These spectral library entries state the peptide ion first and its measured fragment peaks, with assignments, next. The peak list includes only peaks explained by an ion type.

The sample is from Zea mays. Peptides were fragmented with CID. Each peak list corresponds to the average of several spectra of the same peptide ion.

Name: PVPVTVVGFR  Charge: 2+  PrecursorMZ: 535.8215
m=298.170 h=5 (internal PVT)
m=379.202 h=9 (y3)
m=380.229 h=5 (y7-H2O++)
m=393.240 h=6 (b4)
m=437.754 h=11 (y8++)
m=438.250 h=8 (y8++ 13C)
m=478.270 h=20 (y4)
m=577.336 h=4 (y5)
m=661.365 h=5 (y6-NH3)
m=678.386 h=55 (y6)
m=777.452 h=16 (y7)
m=874.502 h=100 (y8)
Probability: 99%

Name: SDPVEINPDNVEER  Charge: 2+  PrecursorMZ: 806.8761
m=175.117 h=32 (y1)
m=304.166 h=32 (y2)
m=641.325 h=68 (b6)
m=646.325 h=100 (y5)
m=858.385 h=100 (y7)
m=972.442 h=68 (y8)
m=1085.518 h=68 (y9)
m=1086.518 h=68 (y9 13C)
m=1214.557 h=68 (y10)
Probability: 99%

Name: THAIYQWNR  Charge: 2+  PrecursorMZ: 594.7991
m=239.109 h=16 (b2)
m=310.144 h=19 (b3)
m=322.181 h=5 (internal HAI)
m=395.230 h=3 (a4)
m=423.221 h=6 (b4)
m=475.235 h=9 (y3)
m=544.275 h=14 (y8++)
m=544.768 h=5 (y8++ 13C)
m=545.269 h=5 (y8++ 13C2)
m=558.288 h=3 (a5)
m=586.279 h=4 (b5)
m=603.289 h=14 (y4)
m=766.353 h=28 (y5)
m=879.430 h=24 (y6)
m=933.443 h=10 (y7-NH3)
m=950.471 h=100 (y7)
m=1014.455 h=4 (b8)
Probability: 99%